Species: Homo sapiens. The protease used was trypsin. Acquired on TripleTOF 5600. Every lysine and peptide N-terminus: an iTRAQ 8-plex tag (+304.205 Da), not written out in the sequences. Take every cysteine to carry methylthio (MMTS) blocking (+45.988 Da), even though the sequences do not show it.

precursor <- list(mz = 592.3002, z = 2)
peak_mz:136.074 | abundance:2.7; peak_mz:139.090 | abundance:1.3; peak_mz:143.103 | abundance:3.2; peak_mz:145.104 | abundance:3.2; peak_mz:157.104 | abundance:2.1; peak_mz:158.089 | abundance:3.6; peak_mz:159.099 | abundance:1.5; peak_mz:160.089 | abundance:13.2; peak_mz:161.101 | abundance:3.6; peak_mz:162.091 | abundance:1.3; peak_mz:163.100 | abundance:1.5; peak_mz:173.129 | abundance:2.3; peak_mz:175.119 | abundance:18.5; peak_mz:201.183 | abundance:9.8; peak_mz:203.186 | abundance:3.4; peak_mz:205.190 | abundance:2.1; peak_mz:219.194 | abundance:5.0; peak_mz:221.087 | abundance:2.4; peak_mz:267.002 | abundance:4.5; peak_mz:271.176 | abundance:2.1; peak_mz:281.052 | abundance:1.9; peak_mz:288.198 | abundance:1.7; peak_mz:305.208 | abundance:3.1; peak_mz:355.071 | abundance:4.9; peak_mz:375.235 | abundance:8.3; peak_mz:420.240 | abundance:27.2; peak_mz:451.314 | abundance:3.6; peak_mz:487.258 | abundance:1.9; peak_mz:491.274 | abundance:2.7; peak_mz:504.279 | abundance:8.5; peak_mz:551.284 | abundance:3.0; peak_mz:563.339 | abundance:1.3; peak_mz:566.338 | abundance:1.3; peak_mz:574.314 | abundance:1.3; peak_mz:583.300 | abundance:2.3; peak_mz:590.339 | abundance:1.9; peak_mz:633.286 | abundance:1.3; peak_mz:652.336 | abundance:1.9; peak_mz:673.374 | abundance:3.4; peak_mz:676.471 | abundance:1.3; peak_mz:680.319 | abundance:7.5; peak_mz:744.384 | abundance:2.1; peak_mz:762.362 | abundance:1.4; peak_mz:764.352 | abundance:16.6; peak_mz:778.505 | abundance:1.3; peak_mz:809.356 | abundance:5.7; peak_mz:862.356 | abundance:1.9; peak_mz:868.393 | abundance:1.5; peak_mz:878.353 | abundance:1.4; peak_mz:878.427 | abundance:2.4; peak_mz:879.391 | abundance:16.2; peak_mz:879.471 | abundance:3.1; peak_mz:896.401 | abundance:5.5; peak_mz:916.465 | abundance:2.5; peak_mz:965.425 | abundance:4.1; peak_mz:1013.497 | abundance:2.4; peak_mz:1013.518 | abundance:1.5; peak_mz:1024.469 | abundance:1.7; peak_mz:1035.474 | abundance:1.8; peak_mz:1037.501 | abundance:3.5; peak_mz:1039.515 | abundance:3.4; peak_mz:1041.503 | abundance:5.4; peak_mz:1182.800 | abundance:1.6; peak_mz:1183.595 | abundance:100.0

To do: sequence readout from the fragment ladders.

The 2+ precursor at m/z 592.3002 corresponds to a neutral mass of 1182.586 Da.

The y ions, taken from the C-terminus, build up from water plus a proton (19.018):
y1 175.119: +156.101 = R
y2 288.198: +113.079 = L/I
y3 375.235: +87.037 = S
y4 504.279: +129.044 = E
y6 764.352: +260.073 = perhaps E + M (order unknown)
From the final y ion to the full peptide (MH+): 419.24 = D with the terminal +304.21

Stepping through the b ions from the N-terminus, beginning from a proton (1.007):
b1 420.240: +419.233 = D with the terminal +304.21
b2 551.284: +131.044 = M
b3 680.319: +129.035 = E
b4 809.356: +129.037 = E
b5 896.401: +87.045 = S
Beyond the last b ion, up to the whole peptide (MH+, less water): 269.18 = perhaps L/I + R (order unknown)

Sequence matched: DMEESIR (theoretical mass 1182.586 Da). Caveat: nothing in these steps tells L from I.

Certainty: 0.99
Explained peaks: 175.119 = y1, 288.198 = y2, 375.235 = y3, 504.279 = y4, 764.352 = y6, 420.240 = b1, 551.284 = b2, 680.319 = b3, 809.356 = b4, 896.401 = b5, 271.176 = y2-NH3, 487.258 = y4-NH3, 652.336 = a3, 583.300 = p-H2O(2+), 1183.595 = p